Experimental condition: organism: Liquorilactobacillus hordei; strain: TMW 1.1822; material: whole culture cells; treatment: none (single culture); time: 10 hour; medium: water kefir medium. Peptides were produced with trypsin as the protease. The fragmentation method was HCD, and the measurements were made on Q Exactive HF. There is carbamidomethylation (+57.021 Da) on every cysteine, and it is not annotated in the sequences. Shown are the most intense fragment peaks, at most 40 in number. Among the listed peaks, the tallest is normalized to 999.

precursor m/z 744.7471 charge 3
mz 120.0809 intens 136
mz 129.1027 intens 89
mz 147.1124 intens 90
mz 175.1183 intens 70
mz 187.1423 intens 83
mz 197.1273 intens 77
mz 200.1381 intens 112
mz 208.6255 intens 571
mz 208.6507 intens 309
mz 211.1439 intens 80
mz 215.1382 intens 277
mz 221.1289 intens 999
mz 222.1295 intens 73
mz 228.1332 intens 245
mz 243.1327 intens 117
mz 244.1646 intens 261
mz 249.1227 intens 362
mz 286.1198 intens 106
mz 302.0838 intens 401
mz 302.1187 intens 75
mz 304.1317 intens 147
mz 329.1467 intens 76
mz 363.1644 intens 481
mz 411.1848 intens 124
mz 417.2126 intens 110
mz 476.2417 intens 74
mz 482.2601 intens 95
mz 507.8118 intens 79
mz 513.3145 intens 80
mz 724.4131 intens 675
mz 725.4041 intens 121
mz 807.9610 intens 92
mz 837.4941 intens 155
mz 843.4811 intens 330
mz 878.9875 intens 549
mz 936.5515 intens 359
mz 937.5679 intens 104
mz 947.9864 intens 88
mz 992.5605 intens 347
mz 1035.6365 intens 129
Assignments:
* 175.1183 = y1 +R
* 513.3145 = y4 +PQI
* 724.4131 = y6 +PN
* 837.4941 = y7 +I
* 936.5515 = y8 +V
* 1035.6365 = y9 +V
* 807.9610 = y14^2+
* 843.4811 = y15^2+ +A
* 878.9875 = y16^2+ +A
* 992.5605 = y18^2+ +NL
* 249.1227 = b2 +TF
* 363.1644 = b3 +N
* 476.2417 = b4 +L
* 221.1289 = a2
* 200.1381 = NL-CO internal
* 211.1439 = IP internal
* 228.1332 = NL internal
* 120.0809 = immonium F
Suggested sequence: TFNLAALQNSHVVIPNPQIR, probability 0.99
Mods: none | Elemental formula: C100H162N30O28 | Monoisotopic mass: 2231.2175 Da | Mass error: +0.9 ppm | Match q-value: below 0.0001 | Protein: cysteine-S-conjugate beta-lyase (BSQ49_09950, A0A3S6QQV0) | Protein positions: 241-260